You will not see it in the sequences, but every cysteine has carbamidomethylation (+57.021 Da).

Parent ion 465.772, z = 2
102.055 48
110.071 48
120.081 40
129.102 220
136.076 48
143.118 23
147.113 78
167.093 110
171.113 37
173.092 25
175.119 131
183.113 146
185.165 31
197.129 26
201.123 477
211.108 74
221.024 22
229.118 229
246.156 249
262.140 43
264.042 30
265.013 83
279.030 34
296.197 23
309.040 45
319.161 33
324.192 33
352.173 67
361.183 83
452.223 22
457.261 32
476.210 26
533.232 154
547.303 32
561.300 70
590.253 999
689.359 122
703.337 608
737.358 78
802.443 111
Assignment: KLQSIADR (confidence 0.90)
Elemental formula: C39H71N13O13
Calculated mass: 929.5294 Da
Bond coverage: 5 of 7
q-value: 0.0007
Neutral mass: 929.529 Da
Residues the ladder does not order: S4-I5, A6-D7
Fragment ions:
102.055 48 unknown
110.071 48 unknown
120.081 40 unknown
129.102 220 unknown
136.076 48 unknown
143.118 23 unknown
147.113 78 unknown
167.093 110 unknown
171.113 37 unknown
173.092 25 unknown
175.119 131 y1
183.113 146 unknown
185.165 31 unknown
197.129 26 unknown
201.123 477 unknown
211.108 74 unknown
221.024 22 unknown
229.118 229 unknown
246.156 249 unknown
262.140 43 unknown
264.042 30 unknown
265.013 83 unknown
279.030 34 unknown
296.197 23 unknown
309.040 45 unknown
319.161 33 unknown
324.192 33 unknown
352.173 67 unknown
361.183 83 y3
452.223 22 unknown
457.261 32 parent-NH3++
476.210 26 unknown
533.232 154 unknown
547.303 32 unknown
561.300 70 y5
590.253 999 unknown
689.359 122 y6
703.337 608 unknown
737.358 78 unknown
802.443 111 y7

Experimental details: Proteolysis: trypsin. How were the spectra acquired? On Orbitrap Exploris 480, using HCD.